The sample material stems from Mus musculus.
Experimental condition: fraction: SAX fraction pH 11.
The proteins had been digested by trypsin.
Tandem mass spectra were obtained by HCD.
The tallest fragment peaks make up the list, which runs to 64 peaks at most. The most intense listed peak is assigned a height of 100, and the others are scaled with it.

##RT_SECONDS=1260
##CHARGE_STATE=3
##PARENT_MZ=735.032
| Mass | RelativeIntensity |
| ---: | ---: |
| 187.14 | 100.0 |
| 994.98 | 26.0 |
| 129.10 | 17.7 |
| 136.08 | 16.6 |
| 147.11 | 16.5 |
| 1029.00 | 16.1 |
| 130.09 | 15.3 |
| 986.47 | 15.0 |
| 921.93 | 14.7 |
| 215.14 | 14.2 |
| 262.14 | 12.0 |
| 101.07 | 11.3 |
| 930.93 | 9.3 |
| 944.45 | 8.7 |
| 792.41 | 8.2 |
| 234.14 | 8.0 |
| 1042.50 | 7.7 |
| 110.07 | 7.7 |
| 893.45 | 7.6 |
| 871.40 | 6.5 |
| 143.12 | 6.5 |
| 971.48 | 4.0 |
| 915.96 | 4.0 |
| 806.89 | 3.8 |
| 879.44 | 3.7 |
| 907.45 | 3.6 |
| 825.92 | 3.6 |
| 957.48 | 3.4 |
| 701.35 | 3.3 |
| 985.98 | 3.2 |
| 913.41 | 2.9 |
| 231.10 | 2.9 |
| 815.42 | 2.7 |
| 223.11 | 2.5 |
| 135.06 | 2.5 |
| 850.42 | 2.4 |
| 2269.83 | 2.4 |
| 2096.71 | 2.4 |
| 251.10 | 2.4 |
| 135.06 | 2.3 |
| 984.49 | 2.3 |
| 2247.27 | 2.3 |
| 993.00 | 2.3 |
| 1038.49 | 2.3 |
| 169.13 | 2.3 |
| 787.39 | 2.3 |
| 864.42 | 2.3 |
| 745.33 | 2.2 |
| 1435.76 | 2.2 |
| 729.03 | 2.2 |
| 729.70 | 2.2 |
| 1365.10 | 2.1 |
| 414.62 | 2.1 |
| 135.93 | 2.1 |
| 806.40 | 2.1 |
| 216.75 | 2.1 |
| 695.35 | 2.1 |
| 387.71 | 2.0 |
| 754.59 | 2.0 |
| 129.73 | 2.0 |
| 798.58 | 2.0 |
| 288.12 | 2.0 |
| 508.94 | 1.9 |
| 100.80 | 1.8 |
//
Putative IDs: {"TLTEETRQHQARAQYQDK": 0.90}
Modified residues: none
Chemical formula: C91H147N31O33
Matched intensity: 68%
Bond coverage: 8 of 17
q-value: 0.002
Protein match: ATPase family AAA domain-containing protein 3A (Atad3a, Q925I1)
Position in protein: 117-134
Measured neutral mass: 2202.074 Da
Order not shown by the fragments: T6-Q14
Peaks accounted for:
101.07,Q immonium
110.07,H immonium
129.10,y1-H2O
130.09,y1-NH3
136.08,Y immonium
147.11,y1
187.14,a2
215.14,b2
231.10,TE internal
262.14,y2
701.35,y17+++
729.03,precursor-H2O+++
806.40,y13-H2O++
806.89,y13-NH3++
815.42,y13++
825.92,b14++
907.45,b15++
944.45,y15++
971.48,b16++
985.98,y16-H2O++
986.47,y16-NH3++
994.98,y16++
1029.00,b17++